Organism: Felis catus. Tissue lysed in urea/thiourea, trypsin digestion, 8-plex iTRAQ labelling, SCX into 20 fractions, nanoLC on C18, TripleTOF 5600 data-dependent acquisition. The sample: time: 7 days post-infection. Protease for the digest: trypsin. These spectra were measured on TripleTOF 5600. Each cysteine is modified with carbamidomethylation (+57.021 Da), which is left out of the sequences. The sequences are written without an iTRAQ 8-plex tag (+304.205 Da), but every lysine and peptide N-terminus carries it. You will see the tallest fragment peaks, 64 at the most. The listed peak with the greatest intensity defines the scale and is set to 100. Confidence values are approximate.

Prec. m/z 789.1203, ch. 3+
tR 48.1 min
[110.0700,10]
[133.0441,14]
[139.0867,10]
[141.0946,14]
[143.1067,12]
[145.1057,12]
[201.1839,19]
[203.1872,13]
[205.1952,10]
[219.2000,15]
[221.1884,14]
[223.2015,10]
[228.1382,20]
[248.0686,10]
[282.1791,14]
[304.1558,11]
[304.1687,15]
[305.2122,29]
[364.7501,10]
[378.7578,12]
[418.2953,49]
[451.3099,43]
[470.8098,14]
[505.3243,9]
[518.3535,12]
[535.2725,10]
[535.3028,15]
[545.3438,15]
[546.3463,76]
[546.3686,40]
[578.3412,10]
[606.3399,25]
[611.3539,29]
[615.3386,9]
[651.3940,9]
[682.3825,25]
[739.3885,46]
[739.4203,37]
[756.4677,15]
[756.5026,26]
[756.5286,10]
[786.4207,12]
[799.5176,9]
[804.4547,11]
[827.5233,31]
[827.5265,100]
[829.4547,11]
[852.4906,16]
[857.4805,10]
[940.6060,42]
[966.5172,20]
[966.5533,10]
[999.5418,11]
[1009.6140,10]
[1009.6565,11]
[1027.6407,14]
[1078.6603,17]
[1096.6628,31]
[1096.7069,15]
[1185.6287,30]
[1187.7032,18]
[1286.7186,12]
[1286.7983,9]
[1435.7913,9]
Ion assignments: {"451.3099": "y1", "611.3539": "y2", "682.3825": "y3", "739.4203": "y4", "852.4906": "y5", "966.5172": "y6", "418.2953": "b1", "546.3463": "b2", "756.5026": "b4", "827.5265": "b5", "940.6060": "b6", "1027.6407": "b7", "518.3535": "a2", "282.1791": "int PIA", "133.0441": "imm(C(cam))", "305.2122": "cleaved tag"}
Proposed sequence: LQPIALSCVLNIGACK
Certainty: near certain
Modifications: only the fixed ones
Bond coverage: 12 of 15
Organism: Felis catus
Order not fixed by the main ion series: P3-I4, C8-L10